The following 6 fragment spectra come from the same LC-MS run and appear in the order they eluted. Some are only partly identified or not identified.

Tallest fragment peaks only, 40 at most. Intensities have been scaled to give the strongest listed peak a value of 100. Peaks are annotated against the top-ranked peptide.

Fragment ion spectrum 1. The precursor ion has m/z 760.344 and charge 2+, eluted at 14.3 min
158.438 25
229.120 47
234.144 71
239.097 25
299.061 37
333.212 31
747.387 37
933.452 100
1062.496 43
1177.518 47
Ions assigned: y2 (234.144); y3 (333.212); y7 (747.387); y8 (933.452); y9 (1062.496); y10 (1177.518); b2 (229.120)
Shortlist:
#1 LDNDEE(cam)EGEVVSK	0.65
#2 none of these	0.35

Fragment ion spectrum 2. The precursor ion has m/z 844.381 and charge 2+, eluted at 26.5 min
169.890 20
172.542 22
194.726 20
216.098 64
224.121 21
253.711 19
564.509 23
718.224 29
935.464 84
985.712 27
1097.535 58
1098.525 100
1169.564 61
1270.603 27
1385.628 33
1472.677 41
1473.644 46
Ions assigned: y8 (935.464); y9 (1098.525); y10 (1169.564); y11 (1270.603); y12 (1385.628); y13 (1472.677); b2 (216.098)
Shortlist:
#1 SQSDTAYGANFELQ(deam)R	0.45
#2 SQSDTAYGAN(deam)FELQR	0.35
#3 none of these	0.20
Too few site-determining ions to place the modification firmly.

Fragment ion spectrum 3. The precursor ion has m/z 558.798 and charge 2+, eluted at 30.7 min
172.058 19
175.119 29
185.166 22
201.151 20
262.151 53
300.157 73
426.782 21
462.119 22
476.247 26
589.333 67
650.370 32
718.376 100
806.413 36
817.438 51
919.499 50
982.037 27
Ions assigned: y1 (175.119); y2 (262.151); y4 (476.247); y5 (589.333); y6 (718.376); y7 (817.438); b3 (300.157)
Shortlist:
#1 ADLVELVDSR	0.99

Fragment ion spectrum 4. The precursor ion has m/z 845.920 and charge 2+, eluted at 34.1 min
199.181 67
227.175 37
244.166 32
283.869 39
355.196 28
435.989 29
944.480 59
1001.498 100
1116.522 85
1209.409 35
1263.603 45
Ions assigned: y2 (244.166); y8 (944.480); y9 (1001.498); y10 (1116.522); y11 (1263.603); b2 (227.175); y3-H2O (355.196); a2 (199.181)
Shortlist:
#1 LLNSFDGPPTFEQ(deam)PK	0.75
#2 none of these	0.25

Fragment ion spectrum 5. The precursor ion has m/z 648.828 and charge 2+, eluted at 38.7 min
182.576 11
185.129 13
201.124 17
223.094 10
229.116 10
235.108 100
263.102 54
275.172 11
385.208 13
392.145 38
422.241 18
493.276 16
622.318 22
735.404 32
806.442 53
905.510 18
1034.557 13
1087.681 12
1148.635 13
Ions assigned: y2 (275.172); y3 (422.241); y4 (493.276); y5 (622.318); y6 (735.404); y7 (806.442); y8 (905.510); y9 (1034.557); b2 (263.102); b3 (392.145); a2 (235.108); AI internal (185.129); AIEA internal (385.208)
Shortlist:
#1 DFEVAIEAFQK	0.75
#2 none of these	0.25

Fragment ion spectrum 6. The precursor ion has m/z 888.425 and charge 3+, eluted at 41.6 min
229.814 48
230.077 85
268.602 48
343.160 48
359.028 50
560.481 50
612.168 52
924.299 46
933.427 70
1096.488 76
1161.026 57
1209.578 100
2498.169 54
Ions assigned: y9 (933.427); y10 (1096.488); y11 (1209.578); b3 (230.077); b4 (343.160)
Shortlist:
#1 DGGLLM(ox)QLNGNSHVIYAEEEAAGTR picked at isotope +2	0.45
#2 DGGLLM(ox)QLN(deam)GNSHVIYAEEEAAGTR picked at isotope +1	0.05
#3 none of these	0.50
Deamidation and a 13C precursor both add about 1 Da.

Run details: Sample from Nicotiana benthamiana. Proteolysis was carried out with trypsin. Instrument and fragmentation method: Q Exactive, HCD.